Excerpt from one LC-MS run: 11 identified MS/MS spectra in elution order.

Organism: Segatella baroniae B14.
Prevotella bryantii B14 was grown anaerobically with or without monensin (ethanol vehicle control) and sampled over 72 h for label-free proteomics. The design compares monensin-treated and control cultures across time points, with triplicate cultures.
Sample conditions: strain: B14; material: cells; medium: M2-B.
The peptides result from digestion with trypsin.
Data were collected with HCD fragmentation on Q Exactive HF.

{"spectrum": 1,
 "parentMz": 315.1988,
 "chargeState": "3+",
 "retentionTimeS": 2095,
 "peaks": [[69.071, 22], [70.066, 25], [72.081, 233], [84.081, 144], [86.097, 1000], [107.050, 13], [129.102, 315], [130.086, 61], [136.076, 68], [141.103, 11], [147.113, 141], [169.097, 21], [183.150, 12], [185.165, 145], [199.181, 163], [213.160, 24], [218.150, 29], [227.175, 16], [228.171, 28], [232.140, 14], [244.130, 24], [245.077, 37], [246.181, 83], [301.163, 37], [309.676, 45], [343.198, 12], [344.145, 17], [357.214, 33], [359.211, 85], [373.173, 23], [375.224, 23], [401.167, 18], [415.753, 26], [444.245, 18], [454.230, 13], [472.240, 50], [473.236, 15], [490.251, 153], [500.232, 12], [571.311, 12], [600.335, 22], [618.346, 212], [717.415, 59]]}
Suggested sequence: LIVKDEVK (0.99)
Annotated peaks:
  147.11 y1
  246.18 y2
  375.22 y3
  490.25 y4
  618.35 y5
  309.68 y5(2+)
  717.42 y6
  359.21 y6(2+)
  415.75 y7(2+)
  227.18 b2
  129.10 y1-H2O
  130.09 y1-NH3
  228.17 y2-H2O
  357.21 y3-H2O
  472.24 y4-H2O
  600.34 y5-H2O
  301.16 y5-NH3(2+)
  199.18 a2
  185.17 int IV-CO
  213.16 int IV
  244.13 int KD
  245.08 int DE
  343.20 int VKD
  344.15 int DEV
  373.17 int KDE
  72.08 Imm-V
  84.08 Imm-K-NH3
  86.10 Imm-L/I

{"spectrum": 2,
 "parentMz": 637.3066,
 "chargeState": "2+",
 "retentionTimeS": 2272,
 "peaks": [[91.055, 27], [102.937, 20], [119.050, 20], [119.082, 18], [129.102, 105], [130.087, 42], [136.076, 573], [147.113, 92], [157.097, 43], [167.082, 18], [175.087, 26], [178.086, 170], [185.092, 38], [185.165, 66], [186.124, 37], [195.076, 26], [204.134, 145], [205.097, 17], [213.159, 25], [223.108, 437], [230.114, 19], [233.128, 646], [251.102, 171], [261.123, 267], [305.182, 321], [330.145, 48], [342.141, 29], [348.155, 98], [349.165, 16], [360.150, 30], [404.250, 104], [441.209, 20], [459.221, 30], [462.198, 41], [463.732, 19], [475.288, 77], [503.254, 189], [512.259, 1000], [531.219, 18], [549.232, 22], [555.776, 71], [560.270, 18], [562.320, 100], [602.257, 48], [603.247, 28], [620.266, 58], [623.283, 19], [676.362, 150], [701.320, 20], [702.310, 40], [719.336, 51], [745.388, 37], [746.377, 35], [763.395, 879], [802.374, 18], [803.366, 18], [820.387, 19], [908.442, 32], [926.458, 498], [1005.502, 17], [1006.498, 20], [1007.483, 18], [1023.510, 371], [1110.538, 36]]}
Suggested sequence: YSPYSNSAVTGK (0.99)
Annotated peaks:
  147.11 y1
  204.13 y2
  305.18 y3
  404.25 y4
  475.29 y5
  562.32 y6
  676.36 y7
  763.40 y8
  926.46 y9
  463.73 y9(2+)
  1023.51 y10
  512.26 y10(2+)
  1110.54 y11
  555.78 y11(2+)
  251.10 b2
  348.16 b3
  129.10 y1-H2O
  130.09 y1-NH3
  186.12 y2-H2O
  745.39 y8-H2O
  908.44 y9-H2O
  1005.50 y10-H2O
  503.25 y10-H2O(2+)
  330.15 b3-H2O
  223.11 a2
  157.10 int SP-CO
  167.08 int SP-H2O
  185.09 int SP
  233.13 int PY-CO
  261.12 int PY
  360.15 int SNSA
  462.20 int PYSN
  549.23 int PYSNS
  620.27 int PYSNSA
  136.08 Imm-Y
  1006.50 y10-H2O M+1

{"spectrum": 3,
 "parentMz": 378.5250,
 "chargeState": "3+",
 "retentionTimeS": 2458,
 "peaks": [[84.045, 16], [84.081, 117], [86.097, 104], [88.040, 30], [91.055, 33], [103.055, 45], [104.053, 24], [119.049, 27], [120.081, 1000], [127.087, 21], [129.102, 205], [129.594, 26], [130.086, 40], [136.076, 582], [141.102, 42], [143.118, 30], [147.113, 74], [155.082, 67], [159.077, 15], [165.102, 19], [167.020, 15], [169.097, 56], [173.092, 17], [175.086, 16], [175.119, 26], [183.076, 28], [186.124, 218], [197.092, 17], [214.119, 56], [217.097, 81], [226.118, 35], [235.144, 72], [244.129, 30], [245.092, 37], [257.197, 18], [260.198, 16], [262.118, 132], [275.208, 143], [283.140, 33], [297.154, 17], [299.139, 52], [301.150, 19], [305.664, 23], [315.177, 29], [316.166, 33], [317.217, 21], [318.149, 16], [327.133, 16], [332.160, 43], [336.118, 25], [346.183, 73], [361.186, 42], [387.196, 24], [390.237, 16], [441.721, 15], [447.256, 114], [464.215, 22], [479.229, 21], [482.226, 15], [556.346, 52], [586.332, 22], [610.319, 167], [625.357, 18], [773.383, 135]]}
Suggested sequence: FNVYYGDKK (0.99)
Annotated peaks:
  147.11 y1
  275.21 y2
  390.24 y3
  447.26 y4
  610.32 y5
  305.66 y5(2+)
  773.38 y6
  387.20 y6(2+)
  262.12 b2
  361.19 b3
  129.10 y1-H2O
  130.09 y1-NH3
  257.20 y2-H2O
  129.59 y2-NH3(2+)
  245.09 b2-NH3
  186.12 int NV-CO
  214.12 int NV
  244.13 int DK
  299.14 int YY-CO
  301.15 int GDK
  327.13 int YY
  336.12 int YGD
  464.22 int YGDK
  84.08 Imm-K-NH3
  88.04 Imm-D
  120.08 Imm-F
  136.08 Imm-Y

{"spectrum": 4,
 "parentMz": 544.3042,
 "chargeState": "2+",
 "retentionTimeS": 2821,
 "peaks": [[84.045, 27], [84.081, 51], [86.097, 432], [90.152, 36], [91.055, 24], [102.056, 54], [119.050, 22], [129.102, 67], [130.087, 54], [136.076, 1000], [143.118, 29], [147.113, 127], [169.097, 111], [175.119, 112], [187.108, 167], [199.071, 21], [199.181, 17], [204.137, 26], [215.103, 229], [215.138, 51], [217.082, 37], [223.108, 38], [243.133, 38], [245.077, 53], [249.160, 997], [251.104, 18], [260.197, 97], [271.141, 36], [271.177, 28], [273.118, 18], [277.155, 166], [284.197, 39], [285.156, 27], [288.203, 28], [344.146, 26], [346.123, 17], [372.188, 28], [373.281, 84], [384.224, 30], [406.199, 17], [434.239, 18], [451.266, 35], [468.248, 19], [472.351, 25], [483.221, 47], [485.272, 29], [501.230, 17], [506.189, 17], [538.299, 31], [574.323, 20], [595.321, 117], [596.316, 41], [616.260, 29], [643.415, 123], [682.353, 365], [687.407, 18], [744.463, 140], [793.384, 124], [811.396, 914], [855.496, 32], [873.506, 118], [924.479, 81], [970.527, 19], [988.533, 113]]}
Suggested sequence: VDETGNVLIK (0.99)
Annotated peaks:
  147.11 y1
  260.20 y2
  373.28 y3
  472.35 y4
  643.42 y6
  744.46 y7
  873.51 y8
  988.53 y9
  215.10 b2
  344.15 b3
  616.26 b6
  129.10 y1-H2O
  130.09 y1-NH3
  855.50 y8-H2O
  970.53 y9-H2O
  187.11 a2
  217.08 int DE-CO
  245.08 int DE
  271.14 int GNV
  273.12 int TGN
  346.12 int DET
  372.19 int TGNV
  384.22 int GNVL
  84.05 Imm-E-H2O
  84.08 Imm-K-NH3
  86.10 Imm-L/I
  102.06 Imm-E
Probably mixed in: YIESGSYLR [z=2] - y1 175.12, b2 277.16, y2 288.20, b3 406.20, y3 451.27, y4 538.30, y5 595.32, y6 682.35, y7 811.40, y8 924.48

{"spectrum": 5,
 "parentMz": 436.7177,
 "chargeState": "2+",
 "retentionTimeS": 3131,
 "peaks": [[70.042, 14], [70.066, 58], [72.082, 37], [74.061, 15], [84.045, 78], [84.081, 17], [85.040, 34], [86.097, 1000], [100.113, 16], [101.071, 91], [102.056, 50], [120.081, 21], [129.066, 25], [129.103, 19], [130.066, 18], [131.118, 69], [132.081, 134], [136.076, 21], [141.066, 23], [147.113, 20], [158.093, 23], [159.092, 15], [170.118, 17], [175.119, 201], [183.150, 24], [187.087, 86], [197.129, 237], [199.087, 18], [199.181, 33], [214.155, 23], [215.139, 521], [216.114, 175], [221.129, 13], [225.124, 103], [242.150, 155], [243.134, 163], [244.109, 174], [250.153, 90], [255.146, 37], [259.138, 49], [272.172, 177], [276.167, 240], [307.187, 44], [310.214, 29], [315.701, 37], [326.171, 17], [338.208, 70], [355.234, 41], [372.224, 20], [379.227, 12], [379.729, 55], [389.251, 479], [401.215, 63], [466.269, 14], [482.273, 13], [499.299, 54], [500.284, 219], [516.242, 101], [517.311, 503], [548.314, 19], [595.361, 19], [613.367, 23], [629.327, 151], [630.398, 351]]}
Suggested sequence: GWLDEPR (0.99)
Annotated peaks:
  175.12 y1
  272.17 y2
  401.22 y3
  516.24 y4
  629.33 y5
  244.11 b2
  158.09 y1-NH3
  255.15 y2-NH3
  216.11 a2
  70.07 Imm-P
  84.05 Imm-E-H2O
  86.10 Imm-L/I
  102.06 Imm-E
  159.09 Imm-W

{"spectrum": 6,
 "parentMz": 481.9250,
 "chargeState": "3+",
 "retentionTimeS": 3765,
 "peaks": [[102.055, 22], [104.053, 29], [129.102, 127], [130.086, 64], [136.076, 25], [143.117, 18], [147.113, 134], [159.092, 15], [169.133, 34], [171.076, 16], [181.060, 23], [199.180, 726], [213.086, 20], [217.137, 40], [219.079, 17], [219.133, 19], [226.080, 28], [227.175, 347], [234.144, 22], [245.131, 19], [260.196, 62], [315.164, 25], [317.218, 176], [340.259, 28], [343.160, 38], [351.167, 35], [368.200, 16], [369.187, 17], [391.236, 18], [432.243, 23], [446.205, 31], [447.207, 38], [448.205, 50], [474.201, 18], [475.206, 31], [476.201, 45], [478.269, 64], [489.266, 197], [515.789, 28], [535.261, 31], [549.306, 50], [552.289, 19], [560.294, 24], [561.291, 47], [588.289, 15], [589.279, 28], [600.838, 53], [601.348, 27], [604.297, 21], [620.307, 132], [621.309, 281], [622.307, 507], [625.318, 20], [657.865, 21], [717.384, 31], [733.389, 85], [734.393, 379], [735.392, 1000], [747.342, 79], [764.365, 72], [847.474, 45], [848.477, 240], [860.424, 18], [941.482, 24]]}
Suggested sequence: ENGLRPDLASMLK (0.90)
Annotated peaks:
  147.11 y1
  260.20 y2
  391.24 y3
  478.27 y4
  549.31 y5
  515.79 y9(2+)
  600.84 y11(2+)
  657.87 y12(2+)
  129.10 y1-H2O
  130.09 y1-NH3
  226.08 b2-H2O
  552.29 b5-H2O
  764.37 b7-H2O
  102.06 a1
  104.05 Imm-M

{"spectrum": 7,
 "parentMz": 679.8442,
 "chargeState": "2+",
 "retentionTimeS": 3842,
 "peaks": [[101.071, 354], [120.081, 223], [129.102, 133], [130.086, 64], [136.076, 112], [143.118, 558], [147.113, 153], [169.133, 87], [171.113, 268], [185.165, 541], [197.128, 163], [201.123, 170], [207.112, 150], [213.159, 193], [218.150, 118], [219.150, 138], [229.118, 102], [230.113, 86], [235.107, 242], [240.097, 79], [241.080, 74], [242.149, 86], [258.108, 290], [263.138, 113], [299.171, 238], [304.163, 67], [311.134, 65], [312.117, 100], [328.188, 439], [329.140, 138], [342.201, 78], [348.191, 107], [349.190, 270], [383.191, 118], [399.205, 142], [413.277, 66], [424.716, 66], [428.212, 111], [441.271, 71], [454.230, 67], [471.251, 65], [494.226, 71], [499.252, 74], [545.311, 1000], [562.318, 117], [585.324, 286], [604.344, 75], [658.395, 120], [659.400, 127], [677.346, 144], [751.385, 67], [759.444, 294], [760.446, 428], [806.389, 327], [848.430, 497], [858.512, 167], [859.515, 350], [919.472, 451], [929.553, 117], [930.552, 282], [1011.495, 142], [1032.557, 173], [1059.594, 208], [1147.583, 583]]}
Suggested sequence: SFIYPTVSAMSR (0.90)
Annotated peaks:
  751.39 y7
  848.43 y8
  424.72 y8(2+)
  1011.50 y9
  235.11 b2
  348.19 b3
  207.11 a2
  120.08 Imm-F
  136.08 Imm-Y
Probably mixed in: GIQEAVTIPVMAK [z=2] - y1 147.11, b2 171.11, y2 218.15, b3 299.17, y3 349.19, b4 428.21, b5 499.25, y5 545.31, y6 658.40, y7 759.44, y8 858.51, y9 929.55

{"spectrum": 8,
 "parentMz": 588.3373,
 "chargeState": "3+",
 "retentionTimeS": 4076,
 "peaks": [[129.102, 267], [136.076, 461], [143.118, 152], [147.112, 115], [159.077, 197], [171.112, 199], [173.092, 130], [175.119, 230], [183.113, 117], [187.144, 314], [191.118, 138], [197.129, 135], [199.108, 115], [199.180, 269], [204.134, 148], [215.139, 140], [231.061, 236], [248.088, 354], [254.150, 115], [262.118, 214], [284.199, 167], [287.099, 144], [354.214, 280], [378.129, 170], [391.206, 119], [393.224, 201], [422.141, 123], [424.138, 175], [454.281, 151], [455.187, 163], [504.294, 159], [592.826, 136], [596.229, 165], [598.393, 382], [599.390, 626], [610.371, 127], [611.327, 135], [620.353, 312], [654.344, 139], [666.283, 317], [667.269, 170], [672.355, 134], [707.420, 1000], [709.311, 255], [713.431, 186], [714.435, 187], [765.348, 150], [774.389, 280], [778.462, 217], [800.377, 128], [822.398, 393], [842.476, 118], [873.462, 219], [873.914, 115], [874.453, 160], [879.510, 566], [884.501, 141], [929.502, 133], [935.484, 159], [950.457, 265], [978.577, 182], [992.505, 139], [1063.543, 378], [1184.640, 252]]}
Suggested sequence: LGIATSELVTAPGVHLGK (0.99)
Annotated peaks:
  147.11 y1
  204.13 y2
  454.28 y4
  610.37 y6
  707.42 y7
  354.21 y7(2+)
  778.46 y8
  879.51 y9
  978.58 y10
  171.11 b2
  284.20 b3
  672.36 b7
  884.50 b9
  129.10 y1-H2O
  654.34 b7-H2O
  143.12 a2
  254.15 int PGV
  391.21 int PGVH
  504.29 int PGVHL

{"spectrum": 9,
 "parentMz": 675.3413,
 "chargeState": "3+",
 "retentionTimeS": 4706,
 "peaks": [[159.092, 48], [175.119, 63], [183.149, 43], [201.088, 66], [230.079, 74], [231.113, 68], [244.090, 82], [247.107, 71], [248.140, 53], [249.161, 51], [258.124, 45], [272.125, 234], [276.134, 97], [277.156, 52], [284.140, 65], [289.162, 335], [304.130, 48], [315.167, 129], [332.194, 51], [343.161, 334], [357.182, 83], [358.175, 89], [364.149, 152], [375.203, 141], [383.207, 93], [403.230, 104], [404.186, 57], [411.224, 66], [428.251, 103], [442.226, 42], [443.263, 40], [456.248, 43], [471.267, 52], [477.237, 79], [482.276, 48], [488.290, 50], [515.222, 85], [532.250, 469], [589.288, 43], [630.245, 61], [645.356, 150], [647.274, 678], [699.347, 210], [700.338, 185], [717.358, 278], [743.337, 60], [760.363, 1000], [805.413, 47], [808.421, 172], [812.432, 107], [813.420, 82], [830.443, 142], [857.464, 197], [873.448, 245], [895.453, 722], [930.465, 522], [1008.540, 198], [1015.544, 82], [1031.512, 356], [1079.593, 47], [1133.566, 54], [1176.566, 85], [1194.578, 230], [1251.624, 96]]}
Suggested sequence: QFVINDIYTGIIDQDNR (0.99)
Annotated peaks:
  175.12 y1
  289.16 y2
  404.19 y3
  532.25 y4
  647.27 y5
  760.36 y6
  873.45 y7
  930.47 y8
  1031.51 y9
  1194.58 y10
  276.13 b2
  375.20 b3
  488.29 b4
  717.36 b6
  830.44 b7
  515.22 y4-NH3
  630.25 y5-NH3
  743.34 y6-NH3
  1176.57 y10-H2O
  258.12 b2-H2O
  358.18 b3-NH3
  699.35 b6-H2O
  700.34 b6-NH3
  812.43 b7-H2O
  813.42 b7-NH3
  1133.57 b10-H2O
  248.14 a2
  230.08 int ND
  249.16 int IY-CO
  277.16 int IY
  343.16 int IND
  456.25 int INDI

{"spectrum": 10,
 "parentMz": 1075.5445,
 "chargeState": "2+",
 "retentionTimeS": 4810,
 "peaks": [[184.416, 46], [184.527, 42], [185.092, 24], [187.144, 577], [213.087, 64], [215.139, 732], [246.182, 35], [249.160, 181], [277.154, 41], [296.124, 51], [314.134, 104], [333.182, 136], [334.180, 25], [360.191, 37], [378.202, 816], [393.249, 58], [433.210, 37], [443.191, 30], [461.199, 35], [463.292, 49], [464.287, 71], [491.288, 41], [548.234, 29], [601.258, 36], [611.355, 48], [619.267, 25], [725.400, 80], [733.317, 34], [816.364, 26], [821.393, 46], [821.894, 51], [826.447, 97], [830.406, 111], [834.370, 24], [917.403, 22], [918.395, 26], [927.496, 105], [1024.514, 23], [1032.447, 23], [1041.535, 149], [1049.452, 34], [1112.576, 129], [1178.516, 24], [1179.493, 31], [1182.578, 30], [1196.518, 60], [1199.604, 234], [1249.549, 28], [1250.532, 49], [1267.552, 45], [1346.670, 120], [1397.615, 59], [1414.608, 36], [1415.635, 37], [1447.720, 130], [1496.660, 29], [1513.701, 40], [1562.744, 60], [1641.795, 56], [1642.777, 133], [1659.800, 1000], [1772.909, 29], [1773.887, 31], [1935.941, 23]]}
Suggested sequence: TIYIPDTFSANTTNFAFVK (0.99)
Annotated peaks:
  246.18 y2
  393.25 y3
  464.29 y4
  611.36 y5
  725.40 y6
  826.45 y7
  927.50 y8
  1041.54 y9
  1112.58 y10
  1199.60 y11
  1346.67 y12
  1447.72 y13
  1562.74 y14
  1659.80 y15
  830.41 y15(2+)
  1935.94 y17
  215.14 b2
  378.20 b3
  491.29 b4
  1024.51 y9-NH3
  1182.58 y11-NH3
  1641.80 y15-H2O
  1642.78 y15-NH3
  821.39 y15-H2O(2+)
  821.89 y15-NH3(2+)
  360.19 b3-H2O
  187.14 a2
  463.29 a4
  185.09 int PD-CO
  213.09 int PD
  249.16 int IY-CO
  277.15 int IY
  296.12 int PDT-H2O
  314.13 int PDT
  461.20 int PDTF
  548.23 int PDTFS

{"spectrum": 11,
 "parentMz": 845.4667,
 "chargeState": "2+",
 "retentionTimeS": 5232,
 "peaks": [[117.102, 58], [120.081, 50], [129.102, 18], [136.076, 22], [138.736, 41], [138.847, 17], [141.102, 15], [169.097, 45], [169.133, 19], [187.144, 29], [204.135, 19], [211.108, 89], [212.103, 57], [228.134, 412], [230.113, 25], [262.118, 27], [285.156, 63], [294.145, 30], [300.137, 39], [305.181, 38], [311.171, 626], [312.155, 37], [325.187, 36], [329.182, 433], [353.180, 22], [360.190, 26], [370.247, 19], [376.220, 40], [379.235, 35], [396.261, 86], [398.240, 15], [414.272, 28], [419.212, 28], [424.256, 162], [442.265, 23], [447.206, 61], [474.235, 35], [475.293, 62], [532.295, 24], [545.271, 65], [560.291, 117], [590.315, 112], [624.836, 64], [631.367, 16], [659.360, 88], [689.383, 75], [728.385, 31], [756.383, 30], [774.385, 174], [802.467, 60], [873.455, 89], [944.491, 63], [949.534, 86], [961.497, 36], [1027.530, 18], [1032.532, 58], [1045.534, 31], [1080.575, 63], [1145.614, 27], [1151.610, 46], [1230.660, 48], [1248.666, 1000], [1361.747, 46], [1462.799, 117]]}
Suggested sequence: VQTIPAMFLVDVATGK (0.99)
Annotated peaks:
  204.14 y2
  305.18 y3
  376.22 y4
  590.32 y6
  689.38 y7
  802.47 y8
  949.53 y9
  1080.58 y10
  1151.61 y11
  1248.67 y12
  624.84 y12(2+)
  1361.75 y13
  1462.80 y14
  228.13 b2
  329.18 b3
  442.27 b4
  129.10 y1-H2O
  1230.66 y12-H2O
  211.11 b2-NH3
  311.17 b3-H2O
  312.16 b3-NH3
  424.26 b4-H2O
  414.27 a4
  141.10 int PA-CO
  169.10 int PA
  212.10 int QT-H2O
  230.11 int QT
  300.14 int PAM
  447.21 int PAMF
  560.29 int PAMFL
  659.36 int PAMFLV
  120.08 Imm-F